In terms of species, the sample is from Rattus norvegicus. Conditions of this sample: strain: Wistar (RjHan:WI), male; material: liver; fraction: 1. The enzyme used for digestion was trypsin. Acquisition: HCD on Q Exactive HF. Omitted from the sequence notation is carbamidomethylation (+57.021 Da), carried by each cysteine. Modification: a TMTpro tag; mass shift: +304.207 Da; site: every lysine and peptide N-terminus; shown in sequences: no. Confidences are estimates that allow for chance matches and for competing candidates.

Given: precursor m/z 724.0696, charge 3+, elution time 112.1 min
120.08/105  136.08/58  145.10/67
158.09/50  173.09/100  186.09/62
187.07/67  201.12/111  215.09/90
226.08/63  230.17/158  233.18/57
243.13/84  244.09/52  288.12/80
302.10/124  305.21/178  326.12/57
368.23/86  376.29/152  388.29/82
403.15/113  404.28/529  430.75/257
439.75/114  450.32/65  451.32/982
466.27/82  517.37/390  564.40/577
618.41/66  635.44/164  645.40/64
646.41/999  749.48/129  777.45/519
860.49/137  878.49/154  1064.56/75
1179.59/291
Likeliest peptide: VLEMTADDLENALK, very strong, 99%
Formula: C82[13C]14H162N18[15N]4O31S | Mass error: +1.0 ppm | Share of listed intensity explained: 82% | Cleavages seen: 11 of 13 | Specificity: one end was not made by the enzyme | Stretches of unproven order: A6-D7, L9-E10
Interpreted peaks: internal-TA-CO (145.10); internal-NA-CO (158.09); internal-TA (173.09); internal-NA (186.09); internal-AD (187.07); internal-EN-H2O (226.08); internal-LE (243.13); internal-EN (244.09); internal-TAD (288.12); internal-ADD (302.10); cleaved tag (305.21); a1+ (376.29); internal-TADD (403.15); b1+ (404.28); y1+ (451.32); b2+ (517.37); y2+ (564.40); a3+ (618.41); y3+ (635.44); b3+ (646.41); y4+ (749.48); b4+ (777.45); b5-H2O+ (860.49); b5+ (878.49); b7+ (1064.56); b8+ (1179.59)